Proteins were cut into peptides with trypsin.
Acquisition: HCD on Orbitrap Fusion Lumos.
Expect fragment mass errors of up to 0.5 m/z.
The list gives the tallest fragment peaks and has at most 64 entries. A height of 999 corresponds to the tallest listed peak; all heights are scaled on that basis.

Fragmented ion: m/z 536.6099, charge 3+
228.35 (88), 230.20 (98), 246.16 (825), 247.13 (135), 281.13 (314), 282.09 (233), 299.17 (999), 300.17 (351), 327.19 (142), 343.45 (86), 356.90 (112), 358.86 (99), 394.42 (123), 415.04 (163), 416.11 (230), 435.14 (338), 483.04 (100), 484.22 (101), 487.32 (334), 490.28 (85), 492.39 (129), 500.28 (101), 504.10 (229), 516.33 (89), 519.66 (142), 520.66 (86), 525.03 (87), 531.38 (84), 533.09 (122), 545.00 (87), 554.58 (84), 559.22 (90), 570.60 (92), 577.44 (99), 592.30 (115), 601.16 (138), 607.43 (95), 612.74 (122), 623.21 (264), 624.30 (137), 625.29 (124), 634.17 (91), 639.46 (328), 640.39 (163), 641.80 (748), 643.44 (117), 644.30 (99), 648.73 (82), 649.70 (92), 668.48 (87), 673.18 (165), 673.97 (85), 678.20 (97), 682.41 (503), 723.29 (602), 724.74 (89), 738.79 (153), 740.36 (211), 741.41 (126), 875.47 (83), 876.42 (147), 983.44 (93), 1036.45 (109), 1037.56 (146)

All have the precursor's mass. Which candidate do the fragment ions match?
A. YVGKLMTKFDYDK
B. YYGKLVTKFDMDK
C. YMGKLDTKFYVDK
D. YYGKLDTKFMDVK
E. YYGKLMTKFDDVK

Option D.

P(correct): 0.99
Ion assignments:
- 246.16: y2
- 639.46: y5
- 435.14: y7^2
- 983.44: y8
- 641.80: y11^2
- 723.29: y12^2
- 327.19: b2
- 740.36: b6
- 607.43: b5-18
- 299.17: a2
- 492.39: y4 or y8^2
- 640.39: y5 13C
- 741.41: b6 13C